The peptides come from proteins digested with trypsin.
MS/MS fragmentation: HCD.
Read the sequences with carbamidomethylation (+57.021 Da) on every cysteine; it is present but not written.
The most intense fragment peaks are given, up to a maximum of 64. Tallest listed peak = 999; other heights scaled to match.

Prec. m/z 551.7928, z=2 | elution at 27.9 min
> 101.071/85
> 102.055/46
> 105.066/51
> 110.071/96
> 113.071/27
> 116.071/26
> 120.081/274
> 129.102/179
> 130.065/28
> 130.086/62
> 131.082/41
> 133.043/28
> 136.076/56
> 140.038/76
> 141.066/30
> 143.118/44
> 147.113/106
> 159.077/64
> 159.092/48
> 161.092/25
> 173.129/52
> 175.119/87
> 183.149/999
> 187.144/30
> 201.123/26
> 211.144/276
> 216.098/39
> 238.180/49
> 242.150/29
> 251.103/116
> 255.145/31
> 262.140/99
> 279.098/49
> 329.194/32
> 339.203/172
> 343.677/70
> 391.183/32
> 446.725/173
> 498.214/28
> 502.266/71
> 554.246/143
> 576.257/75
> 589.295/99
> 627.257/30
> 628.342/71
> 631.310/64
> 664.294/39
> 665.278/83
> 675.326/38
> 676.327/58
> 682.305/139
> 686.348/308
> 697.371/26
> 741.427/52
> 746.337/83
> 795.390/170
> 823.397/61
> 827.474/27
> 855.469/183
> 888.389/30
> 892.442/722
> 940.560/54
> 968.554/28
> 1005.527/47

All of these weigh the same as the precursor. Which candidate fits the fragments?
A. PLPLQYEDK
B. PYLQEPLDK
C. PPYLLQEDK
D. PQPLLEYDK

(A)

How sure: very high
Marked peaks: y1 at 147.113, y2 at 262.140, y3 at 391.183, y4 at 554.246, y5 at 682.305, y6 at 795.390, y7 at 892.442, y7++ at 446.725, y8 at 1005.527, b2 at 211.144, y1-H2O at 129.102, y1-NH3 at 130.086, y5-H2O at 664.294, y5-NH3 at 665.278, a2 at 183.149, int(LQ) at 242.150, int(PLQ) at 339.203, int(PLQY) at 502.266, int(PLQYE) at 631.310, int(PLQYED) at 746.337, Q immonium at 101.071, E immonium at 102.055, Y immonium at 136.076